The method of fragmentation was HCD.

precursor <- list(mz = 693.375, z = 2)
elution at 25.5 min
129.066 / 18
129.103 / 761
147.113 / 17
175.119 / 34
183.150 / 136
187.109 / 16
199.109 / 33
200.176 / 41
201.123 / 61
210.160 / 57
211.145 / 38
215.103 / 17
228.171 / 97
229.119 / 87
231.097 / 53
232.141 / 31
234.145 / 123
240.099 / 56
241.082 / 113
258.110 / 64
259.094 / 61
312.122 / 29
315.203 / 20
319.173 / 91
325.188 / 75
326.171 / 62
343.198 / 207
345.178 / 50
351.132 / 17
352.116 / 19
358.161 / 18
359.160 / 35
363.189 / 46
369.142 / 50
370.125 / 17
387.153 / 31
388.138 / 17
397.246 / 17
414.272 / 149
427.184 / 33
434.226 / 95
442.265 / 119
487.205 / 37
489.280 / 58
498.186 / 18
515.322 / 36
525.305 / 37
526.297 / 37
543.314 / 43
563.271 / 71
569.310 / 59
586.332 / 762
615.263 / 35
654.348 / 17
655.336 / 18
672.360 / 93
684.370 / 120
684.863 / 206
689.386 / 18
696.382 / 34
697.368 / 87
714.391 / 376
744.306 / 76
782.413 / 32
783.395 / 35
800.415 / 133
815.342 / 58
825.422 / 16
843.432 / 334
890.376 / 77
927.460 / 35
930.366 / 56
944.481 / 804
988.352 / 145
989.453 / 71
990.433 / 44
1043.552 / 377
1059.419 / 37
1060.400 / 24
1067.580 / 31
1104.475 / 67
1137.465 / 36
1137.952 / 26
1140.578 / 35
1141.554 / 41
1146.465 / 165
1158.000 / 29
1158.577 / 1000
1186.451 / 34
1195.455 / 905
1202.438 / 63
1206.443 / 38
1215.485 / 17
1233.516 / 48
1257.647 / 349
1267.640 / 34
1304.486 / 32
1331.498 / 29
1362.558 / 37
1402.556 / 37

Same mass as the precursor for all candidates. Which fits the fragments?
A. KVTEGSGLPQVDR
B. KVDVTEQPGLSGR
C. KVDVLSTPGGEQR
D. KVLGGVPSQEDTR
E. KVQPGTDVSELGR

The answer is B, KVDVTEQPGLSGR. How many b and y ions match? 4 for A, 18 for B, 8 for C, 4 for D and 5 for E.

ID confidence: 99%
Ion assignments: 175.119 is y(1), 187.109 is int(VD-CO), 200.176 is a(2), 201.123 is int(VT), 210.160 is b(2)-H2O, 211.145 is b(2)-NH3, 215.103 is int(VD), 228.171 is b(2), 231.097 is int(TE), 232.141 is y(2), 240.099 is int(EQ-H2O), 258.110 is int(EQ), 315.203 is a(3), 319.173 is y(3), 325.188 is b(3)-H2O, 326.171 is b(3)-NH3, 343.198 is b(3), 359.160 is int(TEQ), 414.272 is a(4), 442.265 is b(4), 489.280 is y(5), 515.322 is a(5), 525.305 is b(5)-H2O, 543.314 is b(5), 569.310 is y(6)-NH3, 586.332 is y(6), 654.348 is b(6)-H2O, 655.336 is b(6)-NH3, 672.360 is b(6), 684.370 is p-H2O^2, 684.863 is p-NH3^2, 696.382 is y(7)-H2O, 697.368 is y(7)-NH3, 714.391 is y(7), 782.413 is b(7)-H2O, 783.395 is b(7)-NH3, 800.415 is b(7), 825.422 is y(8)-H2O, 843.432 is y(8), 927.460 is y(9)-NH3, 944.481 is y(9), 1043.552 is y(10), 1067.580 is b(10), 1141.554 is y(11)-NH3, 1158.577 is y(11), 1257.647 is y(12)